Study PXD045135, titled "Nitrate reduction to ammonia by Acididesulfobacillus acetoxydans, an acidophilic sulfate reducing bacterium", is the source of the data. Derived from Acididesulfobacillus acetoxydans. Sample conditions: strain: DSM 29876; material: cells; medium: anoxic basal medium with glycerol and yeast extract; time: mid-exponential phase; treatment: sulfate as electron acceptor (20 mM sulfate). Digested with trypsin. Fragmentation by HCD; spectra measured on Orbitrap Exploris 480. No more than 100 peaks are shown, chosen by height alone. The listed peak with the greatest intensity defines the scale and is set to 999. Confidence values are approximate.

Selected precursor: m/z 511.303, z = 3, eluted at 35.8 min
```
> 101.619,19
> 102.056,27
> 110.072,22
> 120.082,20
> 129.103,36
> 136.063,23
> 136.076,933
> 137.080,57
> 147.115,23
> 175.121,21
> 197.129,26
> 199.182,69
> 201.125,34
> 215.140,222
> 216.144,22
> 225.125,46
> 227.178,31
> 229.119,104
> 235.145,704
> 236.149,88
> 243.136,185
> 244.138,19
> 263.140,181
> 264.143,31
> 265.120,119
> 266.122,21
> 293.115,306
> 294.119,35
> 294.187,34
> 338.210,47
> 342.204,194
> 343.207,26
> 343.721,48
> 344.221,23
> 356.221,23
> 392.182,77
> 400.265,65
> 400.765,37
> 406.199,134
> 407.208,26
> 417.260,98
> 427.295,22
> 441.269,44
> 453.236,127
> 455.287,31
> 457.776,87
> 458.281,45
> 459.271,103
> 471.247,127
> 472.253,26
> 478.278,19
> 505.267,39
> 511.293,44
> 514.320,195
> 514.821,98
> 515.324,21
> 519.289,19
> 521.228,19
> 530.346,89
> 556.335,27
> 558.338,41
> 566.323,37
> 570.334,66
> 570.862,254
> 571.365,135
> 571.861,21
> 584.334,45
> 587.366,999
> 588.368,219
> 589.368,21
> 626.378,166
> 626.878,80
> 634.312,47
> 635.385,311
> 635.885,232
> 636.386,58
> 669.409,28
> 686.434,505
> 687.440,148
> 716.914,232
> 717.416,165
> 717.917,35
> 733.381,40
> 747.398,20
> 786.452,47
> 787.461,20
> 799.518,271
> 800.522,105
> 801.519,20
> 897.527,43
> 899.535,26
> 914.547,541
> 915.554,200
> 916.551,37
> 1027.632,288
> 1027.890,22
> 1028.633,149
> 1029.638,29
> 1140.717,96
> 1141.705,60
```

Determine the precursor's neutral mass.
1530.887 Da, which is the difference m/z − 1.00728 multiplied by 3.

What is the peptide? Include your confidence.
VYELLDLVGLNRK
Certainty: 0.99

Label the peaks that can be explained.
102.056 = E immonium | 129.103 = y1-H2O | 136.076 = Y immonium | 137.080 = Y immonium+i | 147.115 = y1 | 199.182 = LL-CO internal | 201.125 = LD-CO internal | 215.140 = EL-CO internal | 216.144 = EL-CO internal+i | 225.125 = EL-H2O internal | 227.178 = LL internal | 229.119 = LD internal | 235.145 = a2 | 236.149 = a2+i | 243.136 = EL internal | 244.138 = EL internal+i | 263.140 = b2 | 264.143 = b2+i | 265.120 = YE-CO internal | 266.122 = YE-CO internal+i | 293.115 = YE internal | 294.119 = YE internal+i | 294.187 = y5(2+) | 338.210 = ELL-H2O internal | 342.204 = LLD internal | 343.207 = LLD internal+i | 343.721 = y6(2+) | 344.221 = y6(2+)+i | 356.221 = ELL internal | 392.182 = b3 | 400.265 = y7(2+) | 400.765 = y7(2+)+i | 406.199 = YEL internal | 417.260 = y3 | 455.287 = LLDL internal | 457.776 = y8(2+) | 458.281 = y8(2+)+i | 471.247 = ELLD internal | 472.253 = ELLD internal+i | 478.278 = y12(3+) | 505.267 = b4 | 514.320 = y9(2+) | 514.821 = y9(2+)+i | 515.324 = y9(2+)+2i | 530.346 = y4 | 570.334 = y5-NH3 | 570.862 = y10(2+) | 571.365 = y10(2+)+i | 587.366 = y5 | 588.368 = y5+i | 589.368 = y5+2i | 626.378 = y11-H2O(2+) | 626.878 = y11-H2O(2+)+i | 635.385 = y11(2+) | 635.885 = y11(2+)+i | 636.386 = y11(2+)+2i | 669.409 = y6-NH3 | 686.434 = y6 | 687.440 = y6+i | 716.914 = y12(2+) | 717.416 = y12(2+)+i | 717.917 = y12(2+)+2i | 733.381 = b6 | 799.518 = y7 | 800.522 = y7+i | 801.519 = y7+2i | 897.527 = y8-NH3 | 914.547 = y8 | 915.554 = y8+i | 916.551 = y8+2i | 1027.632 = y9 | 1028.633 = y9+i | 1029.638 = y9+2i | 1140.717 = y10